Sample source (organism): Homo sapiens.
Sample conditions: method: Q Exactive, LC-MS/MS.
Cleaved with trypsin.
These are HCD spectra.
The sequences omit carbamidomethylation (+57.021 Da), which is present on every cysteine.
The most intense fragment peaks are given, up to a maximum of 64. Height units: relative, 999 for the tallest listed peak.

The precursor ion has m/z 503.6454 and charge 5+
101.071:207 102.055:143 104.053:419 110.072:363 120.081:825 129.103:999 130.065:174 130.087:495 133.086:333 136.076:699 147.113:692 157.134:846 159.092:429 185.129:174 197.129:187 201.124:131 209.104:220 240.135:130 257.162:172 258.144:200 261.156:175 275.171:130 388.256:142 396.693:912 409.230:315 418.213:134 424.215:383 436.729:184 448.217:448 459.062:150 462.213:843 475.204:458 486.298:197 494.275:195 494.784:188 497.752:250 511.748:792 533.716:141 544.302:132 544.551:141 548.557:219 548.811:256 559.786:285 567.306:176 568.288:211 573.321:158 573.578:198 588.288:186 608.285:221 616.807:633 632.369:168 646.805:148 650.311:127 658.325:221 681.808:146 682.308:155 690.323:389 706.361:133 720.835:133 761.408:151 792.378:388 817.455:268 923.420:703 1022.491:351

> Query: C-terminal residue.
Lysine [K].

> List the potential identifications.
AHEHIFGMVLM(ox)NDWSARDIQK
Reliability: very high

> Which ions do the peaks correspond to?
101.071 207 Imm-Q
102.055 143 Imm-E
104.053 419 Imm-M
110.072 363 Imm-H
120.081 825 Imm-F
129.103 999 y1-H2O
130.065 174 ?
130.087 495 y1-NH3
133.086 333 ?
136.076 699 ?
147.113 692 y1
157.134 846 ?
159.092 429 Imm-W
185.129 174 ?
197.129 187 ?
201.124 131 ?
209.104 220 b2
240.135 130 ?
257.162 172 y2-H2O
258.144 200 y2-NH3
261.156 175 ?
275.171 130 y2
388.256 142 y3
396.693 912 b7++
409.230 315 y7++
418.213 134 ?
424.215 383 ?
436.729 184 ?
448.217 448 ?
459.062 150 ?
462.213 843 b8++
475.204 458 b4
486.298 197 ?
494.275 195 ?
494.784 188 ?
497.752 250 ?
511.748 792 b9++
533.716 141 ?
544.302 132 ?
544.551 141 ?
548.557 219 ?
548.811 256 ?
559.786 285 y9++
567.306 176 ?
568.288 211 b10++
573.321 158 ?
573.578 198 ?
588.288 186 b5
608.285 221 y10-NH3++
616.807 633 y10++
632.369 168 ?
646.805 148 ?
650.311 127 ?
658.325 221 y11-CH4SO++
681.808 146 y11-NH3++
682.308 155 y11-NH3++ isotope
690.323 389 y11++
706.361 133 ?
720.835 133 ?
761.408 151 ?
792.378 388 b7
817.455 268 y7
923.420 703 b8
1022.491 351 b9